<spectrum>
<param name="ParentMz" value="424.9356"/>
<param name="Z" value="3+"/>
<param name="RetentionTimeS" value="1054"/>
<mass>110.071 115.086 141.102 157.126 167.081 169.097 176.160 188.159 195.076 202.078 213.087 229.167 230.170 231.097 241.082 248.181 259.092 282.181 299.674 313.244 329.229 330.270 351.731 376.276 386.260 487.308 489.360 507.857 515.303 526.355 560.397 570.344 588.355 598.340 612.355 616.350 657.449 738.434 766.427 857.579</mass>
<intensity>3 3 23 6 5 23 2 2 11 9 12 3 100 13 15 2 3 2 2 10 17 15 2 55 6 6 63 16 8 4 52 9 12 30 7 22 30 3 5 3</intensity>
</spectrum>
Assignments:
376.28	y(1) +K(+229.16)
489.36	y(2) +L
560.40	y(3) +A
657.45	y(4) +P
329.23	y(4) 2+
507.86	y(5) 2+ +K(+229.16)
259.09	b(2) +EE
616.35	b(3) +K(+229.16)
241.08	b(2)-H2O
598.34	b(3)-H2O
299.67	b(3)-H2O 2+
766.43	b(5)-H2O
231.10	a(2)
588.36	a(3)
141.10	internal PA-CO
169.10	internal PA
282.18	internal PAL
487.31	internal EK(+229.16)
526.36	internal K(+229.16)PA
230.17	tag ion
Proposed sequence: EEK(+229.16)PALK(+229.16)
Assignment confidence: 99%
Modified residues: a TMT 6/10/11-plex tag on K3 and a TMT 6/10/11-plex tag on K7; Precursor mass error: -0.4 ppm; Explained intensity: 80%; Backbone bonds with an ion: 5 of 6; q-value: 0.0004; Neutral mass: 1271.785 Da; Order taken from the database: none

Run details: Sample origin: Chryseobacterium sp. P567. Sample details: strain: WX1; material: cells; time: 24 h; medium: doxycycline degradation medium. The protease here was trypsin. Fragmentation was carried out by HCD, with Orbitrap Exploris 480 as the instrument.